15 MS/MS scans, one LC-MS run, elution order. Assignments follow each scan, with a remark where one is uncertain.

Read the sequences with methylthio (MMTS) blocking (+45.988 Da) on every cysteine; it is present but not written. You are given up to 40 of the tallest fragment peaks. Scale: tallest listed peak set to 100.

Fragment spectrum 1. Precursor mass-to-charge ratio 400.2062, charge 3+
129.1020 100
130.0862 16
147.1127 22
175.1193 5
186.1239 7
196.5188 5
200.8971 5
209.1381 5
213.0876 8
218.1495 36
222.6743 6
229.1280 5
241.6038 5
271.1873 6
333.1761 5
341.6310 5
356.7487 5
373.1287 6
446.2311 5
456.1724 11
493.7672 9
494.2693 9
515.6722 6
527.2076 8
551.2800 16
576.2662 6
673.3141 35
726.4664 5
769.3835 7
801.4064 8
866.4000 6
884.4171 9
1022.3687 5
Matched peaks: no ion series assigned
Potential peptides: no peptide assigned

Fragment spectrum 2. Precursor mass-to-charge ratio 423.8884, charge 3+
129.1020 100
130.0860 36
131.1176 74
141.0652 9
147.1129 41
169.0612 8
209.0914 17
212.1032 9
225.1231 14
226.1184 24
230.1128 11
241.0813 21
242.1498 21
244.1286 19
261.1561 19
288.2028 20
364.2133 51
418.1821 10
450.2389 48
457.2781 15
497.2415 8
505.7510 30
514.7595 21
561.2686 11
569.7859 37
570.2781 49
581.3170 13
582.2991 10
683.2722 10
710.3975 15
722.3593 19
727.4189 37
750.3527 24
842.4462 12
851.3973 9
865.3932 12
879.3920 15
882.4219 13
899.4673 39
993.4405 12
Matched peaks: no ion series assigned
Potential peptides: not identified

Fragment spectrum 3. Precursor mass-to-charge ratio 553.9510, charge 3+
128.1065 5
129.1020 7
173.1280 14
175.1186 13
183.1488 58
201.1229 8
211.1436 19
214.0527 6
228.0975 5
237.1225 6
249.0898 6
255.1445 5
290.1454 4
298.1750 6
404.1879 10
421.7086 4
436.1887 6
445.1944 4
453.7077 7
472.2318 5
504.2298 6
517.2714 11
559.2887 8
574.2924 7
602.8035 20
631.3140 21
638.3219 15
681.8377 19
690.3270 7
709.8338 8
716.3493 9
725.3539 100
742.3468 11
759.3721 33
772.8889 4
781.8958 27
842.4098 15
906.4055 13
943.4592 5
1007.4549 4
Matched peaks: no ion series assigned
Potential peptides: no reliable match
Part of the spectrum fits: VTM[+15.9949]QNLNDR, charge 2, m/z 553.76; its peaks: 175.1186 y1; 201.1229 b2; 290.1454 y2; 404.1879 y3; 517.2714 y4; 631.3140 y5; 759.3721 y6; 906.4055 y7; 1007.4549 y8

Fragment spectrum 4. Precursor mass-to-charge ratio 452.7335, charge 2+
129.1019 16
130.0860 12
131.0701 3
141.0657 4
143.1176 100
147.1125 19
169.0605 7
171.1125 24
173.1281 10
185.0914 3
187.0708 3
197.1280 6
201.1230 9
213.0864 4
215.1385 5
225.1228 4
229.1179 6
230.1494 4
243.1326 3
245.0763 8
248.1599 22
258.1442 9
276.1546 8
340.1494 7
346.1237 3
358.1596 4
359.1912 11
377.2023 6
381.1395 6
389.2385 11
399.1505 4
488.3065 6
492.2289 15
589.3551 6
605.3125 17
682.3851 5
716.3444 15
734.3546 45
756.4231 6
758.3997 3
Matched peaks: 147.1125 y1 +K; 248.1599 y2 +T; 377.2023 y3 +E; 492.2289 y4 +D; 605.3125 y5 +L; 734.3546 y6 +E; 171.1125 b2 +AV; 129.1019 y1-H2O; 130.0860 y1-NH3; 230.1494 y2-H2O; 359.1912 y3-H2O; 716.3444 y6-H2O; 143.1176 a2; 201.1230 int(VE-CO); 215.1385 int(EL-CO); 225.1228 int(EL-H2O); 229.1179 int(VE); 243.1326 int(EL); 245.0763 int(DE); 340.1494 int(ELD-H2O); 346.1237 int(DET); 358.1596 int(ELD)
Potential peptides:
* AVELDETK	0.98
Modified residues: none | Theoretical neutral mass: 903.4549 Da | Intensity explained: 77%

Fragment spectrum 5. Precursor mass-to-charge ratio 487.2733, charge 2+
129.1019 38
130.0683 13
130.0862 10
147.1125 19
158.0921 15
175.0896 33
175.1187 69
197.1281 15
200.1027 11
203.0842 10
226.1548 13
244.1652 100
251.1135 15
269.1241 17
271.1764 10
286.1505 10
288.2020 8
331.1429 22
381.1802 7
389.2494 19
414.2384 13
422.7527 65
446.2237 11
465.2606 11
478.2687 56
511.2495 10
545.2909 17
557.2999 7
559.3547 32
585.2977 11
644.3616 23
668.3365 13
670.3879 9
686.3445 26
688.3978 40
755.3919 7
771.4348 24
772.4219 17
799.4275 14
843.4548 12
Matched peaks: 175.1187 y1 +R; 288.2020 y2 +L; 389.2494 y3 +T; 559.3547 y5 +GL; 688.3978 y6 +E; 422.7527 y7++ +R; 286.1505 b2 +ER; 585.2977 b5 +EGL; 686.3445 b6 +T; 799.4275 b7 +L; 158.0921 y1-NH3; 271.1764 y2-NH3; 670.3879 y6-H2O; 414.2384 y7-NH3++; 269.1241 b2-NH3; 668.3365 b6-H2O; 557.2999 a5; 771.4348 a7; 478.2687 precursor-H2O++
Potential peptides:
* EREGLTLR	0.95
Modified residues: none | Theoretical neutral mass: 972.5352 Da | Intensity explained: 52%
Likely co-fragmented peptide: MAQVVSDPK, charge 2, m/z 487.75; its peaks: 147.1125 y1; 203.0842 b2; 244.1652 y2; 331.1429 b3; 446.2237 y4; 545.2909 y5; 644.3616 y6; 772.4219 y7; 843.4548 y8

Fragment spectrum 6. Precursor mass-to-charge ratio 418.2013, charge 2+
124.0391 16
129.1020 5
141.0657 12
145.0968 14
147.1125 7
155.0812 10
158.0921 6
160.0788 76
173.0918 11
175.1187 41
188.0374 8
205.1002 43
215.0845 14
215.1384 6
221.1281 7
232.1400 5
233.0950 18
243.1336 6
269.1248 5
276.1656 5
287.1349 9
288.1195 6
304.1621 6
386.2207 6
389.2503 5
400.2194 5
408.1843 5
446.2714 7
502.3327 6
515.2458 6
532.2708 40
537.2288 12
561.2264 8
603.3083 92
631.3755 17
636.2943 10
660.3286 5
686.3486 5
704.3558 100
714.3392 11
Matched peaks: 175.1187 y1 +R; 304.1621 y2 +E; 532.2708 y4 +DL; 603.3083 y5 +A; 704.3558 y6 +T; 233.0950 b2 +MT; 158.0921 y1-NH3; 287.1349 y2-NH3; 400.2194 y3-NH3; 515.2458 y4-NH3; 686.3486 y6-H2O; 215.0845 b2-H2O; 205.1002 a2; 145.0968 int(TA-CO); 155.0812 int(TA-H2O); 173.0918 int(TA); 215.1384 int(LE-CO); 243.1336 int(LE); 288.1195 int(TAD)
Potential peptides:
* MTADLER	0.95
Modified residues: none | Theoretical neutral mass: 834.3906 Da | Intensity explained: 65%

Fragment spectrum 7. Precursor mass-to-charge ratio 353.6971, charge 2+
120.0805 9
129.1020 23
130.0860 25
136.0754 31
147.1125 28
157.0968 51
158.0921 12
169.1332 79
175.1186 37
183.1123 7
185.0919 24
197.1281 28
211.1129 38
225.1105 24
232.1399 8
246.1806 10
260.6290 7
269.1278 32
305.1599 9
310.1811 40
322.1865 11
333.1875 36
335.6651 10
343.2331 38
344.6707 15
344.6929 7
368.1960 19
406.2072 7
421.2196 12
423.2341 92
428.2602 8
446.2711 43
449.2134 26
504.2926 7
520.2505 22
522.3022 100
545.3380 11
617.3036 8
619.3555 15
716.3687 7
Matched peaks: no ion series assigned
Potential peptides: unidentified

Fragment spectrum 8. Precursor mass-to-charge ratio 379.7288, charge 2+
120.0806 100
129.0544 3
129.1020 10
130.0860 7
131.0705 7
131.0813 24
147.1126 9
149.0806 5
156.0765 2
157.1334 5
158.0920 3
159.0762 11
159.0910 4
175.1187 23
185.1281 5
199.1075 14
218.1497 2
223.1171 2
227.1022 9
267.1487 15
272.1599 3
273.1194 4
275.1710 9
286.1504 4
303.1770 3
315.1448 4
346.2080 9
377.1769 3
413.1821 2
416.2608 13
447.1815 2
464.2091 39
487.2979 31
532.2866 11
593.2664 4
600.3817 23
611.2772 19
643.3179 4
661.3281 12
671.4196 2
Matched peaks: 175.1187 y1 +R; 303.1770 y2 +Q; 416.2608 y3 +L; 487.2979 y4 +A; 600.3817 y5 +L; 671.4196 y6 +A; 159.0762 b2 +SA; 272.1599 b3 +L; 158.0920 y1-NH3; 286.1504 y2-NH3; 131.0813 a2
Potential peptides:
* SALALQR	0.85
* SAIALQR	0.10
Modified residues: none | Theoretical neutral mass: 757.4446 Da | Intensity explained: 31%

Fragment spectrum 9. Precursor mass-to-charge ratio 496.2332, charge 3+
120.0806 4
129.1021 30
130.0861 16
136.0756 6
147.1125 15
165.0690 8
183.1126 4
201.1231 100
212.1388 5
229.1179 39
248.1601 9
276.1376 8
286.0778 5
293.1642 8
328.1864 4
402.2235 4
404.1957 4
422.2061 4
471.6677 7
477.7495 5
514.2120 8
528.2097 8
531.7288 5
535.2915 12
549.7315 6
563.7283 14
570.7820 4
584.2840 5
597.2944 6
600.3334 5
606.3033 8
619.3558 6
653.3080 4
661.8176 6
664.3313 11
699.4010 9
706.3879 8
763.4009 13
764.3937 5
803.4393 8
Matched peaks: no ion series assigned
Potential peptides: none found

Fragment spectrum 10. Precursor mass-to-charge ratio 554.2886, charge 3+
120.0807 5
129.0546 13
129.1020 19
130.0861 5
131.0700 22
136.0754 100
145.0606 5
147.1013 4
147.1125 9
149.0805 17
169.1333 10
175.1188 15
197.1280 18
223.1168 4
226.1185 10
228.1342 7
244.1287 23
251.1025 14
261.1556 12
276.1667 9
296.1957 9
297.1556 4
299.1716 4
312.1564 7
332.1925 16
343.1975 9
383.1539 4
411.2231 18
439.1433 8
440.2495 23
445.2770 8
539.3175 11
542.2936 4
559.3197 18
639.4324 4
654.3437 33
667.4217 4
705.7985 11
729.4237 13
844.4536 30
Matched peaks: no ion series assigned
Potential peptides: no confident match

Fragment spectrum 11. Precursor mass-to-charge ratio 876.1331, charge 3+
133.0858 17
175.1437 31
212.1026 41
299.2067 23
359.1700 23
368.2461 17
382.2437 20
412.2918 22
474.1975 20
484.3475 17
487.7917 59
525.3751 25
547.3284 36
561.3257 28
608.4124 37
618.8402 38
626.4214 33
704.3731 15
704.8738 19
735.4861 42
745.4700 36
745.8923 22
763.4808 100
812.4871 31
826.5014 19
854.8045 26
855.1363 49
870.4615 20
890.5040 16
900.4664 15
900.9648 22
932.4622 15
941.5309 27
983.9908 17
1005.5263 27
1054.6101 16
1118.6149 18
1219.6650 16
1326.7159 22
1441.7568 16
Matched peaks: no ion series assigned
Potential peptides: unknown

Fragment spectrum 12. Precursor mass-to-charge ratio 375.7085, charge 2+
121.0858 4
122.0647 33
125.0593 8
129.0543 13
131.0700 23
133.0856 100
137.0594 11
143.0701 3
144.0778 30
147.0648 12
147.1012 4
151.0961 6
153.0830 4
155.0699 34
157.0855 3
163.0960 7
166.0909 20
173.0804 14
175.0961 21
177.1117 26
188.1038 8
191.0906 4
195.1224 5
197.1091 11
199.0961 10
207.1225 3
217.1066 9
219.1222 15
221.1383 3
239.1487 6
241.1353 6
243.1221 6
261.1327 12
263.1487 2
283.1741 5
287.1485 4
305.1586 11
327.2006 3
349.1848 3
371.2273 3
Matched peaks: no ion series assigned
Potential peptides: unassigned

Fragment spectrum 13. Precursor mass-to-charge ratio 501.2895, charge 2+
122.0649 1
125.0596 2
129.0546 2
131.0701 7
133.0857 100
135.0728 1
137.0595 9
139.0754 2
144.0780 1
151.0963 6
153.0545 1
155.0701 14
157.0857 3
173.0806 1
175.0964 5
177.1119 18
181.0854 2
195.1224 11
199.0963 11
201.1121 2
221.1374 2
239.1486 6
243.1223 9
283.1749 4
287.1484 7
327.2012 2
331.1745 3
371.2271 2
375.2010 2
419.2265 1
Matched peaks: no ion series assigned
Potential peptides: not identified

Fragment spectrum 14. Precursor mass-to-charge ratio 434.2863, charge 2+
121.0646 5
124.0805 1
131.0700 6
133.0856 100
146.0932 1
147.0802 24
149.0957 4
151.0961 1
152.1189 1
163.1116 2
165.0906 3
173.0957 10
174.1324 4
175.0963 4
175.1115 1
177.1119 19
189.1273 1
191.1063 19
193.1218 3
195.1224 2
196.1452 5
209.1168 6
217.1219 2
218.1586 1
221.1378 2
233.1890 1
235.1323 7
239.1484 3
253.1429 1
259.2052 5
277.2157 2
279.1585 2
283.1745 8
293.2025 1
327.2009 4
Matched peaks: no ion series assigned
Potential peptides: no peptide assigned

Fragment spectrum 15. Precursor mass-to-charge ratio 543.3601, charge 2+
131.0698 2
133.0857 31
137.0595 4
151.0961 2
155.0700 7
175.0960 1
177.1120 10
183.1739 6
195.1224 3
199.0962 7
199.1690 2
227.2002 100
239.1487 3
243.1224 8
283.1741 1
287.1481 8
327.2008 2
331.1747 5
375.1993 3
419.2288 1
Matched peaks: no ion series assigned
Potential peptides: unassigned

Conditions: The analysed material came from Marchantia polymorpha. Peptides were produced with trypsin as the protease. The measurements used Orbitrap Exploris 480 as the mass spectrometer and HCD for fragmentation.